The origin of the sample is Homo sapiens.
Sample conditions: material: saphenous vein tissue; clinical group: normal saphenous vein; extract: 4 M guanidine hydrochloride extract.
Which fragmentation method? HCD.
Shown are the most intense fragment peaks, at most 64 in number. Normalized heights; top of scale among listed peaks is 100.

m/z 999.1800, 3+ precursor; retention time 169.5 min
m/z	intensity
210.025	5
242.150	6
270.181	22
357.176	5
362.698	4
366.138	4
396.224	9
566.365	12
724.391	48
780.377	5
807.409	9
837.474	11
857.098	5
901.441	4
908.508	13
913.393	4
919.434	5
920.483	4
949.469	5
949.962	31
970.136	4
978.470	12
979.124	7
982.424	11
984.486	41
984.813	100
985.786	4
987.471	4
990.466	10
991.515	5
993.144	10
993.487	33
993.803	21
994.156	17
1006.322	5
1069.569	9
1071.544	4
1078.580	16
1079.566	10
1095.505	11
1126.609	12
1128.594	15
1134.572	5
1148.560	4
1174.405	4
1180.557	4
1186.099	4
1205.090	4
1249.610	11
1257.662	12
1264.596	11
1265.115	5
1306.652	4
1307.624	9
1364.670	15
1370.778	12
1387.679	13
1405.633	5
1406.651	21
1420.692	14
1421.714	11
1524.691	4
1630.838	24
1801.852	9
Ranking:
  GIVLDSGDGVTHNVPIYEGYALPHAIMR via the M+1 peak: very likely
  GIVLDSGDGVTHN(+0.98)VPIYEGYALPHAIMR: long shot
Modifications: none | Molecular formula: C134H208N36O40S | Matched intensity: 25% | Backbone bonds with an ion: 9 of 27
Peak annotations (first sequence): 270.181 b3, 362.698 y6^2, 724.391 y6, 807.409 y14-17^2, 837.474 y7, 908.508 y8, 1128.594 y10, 1257.662 y11, 1306.652 y24^2, 1364.670 b14, 1420.692 y12, 1630.838 y14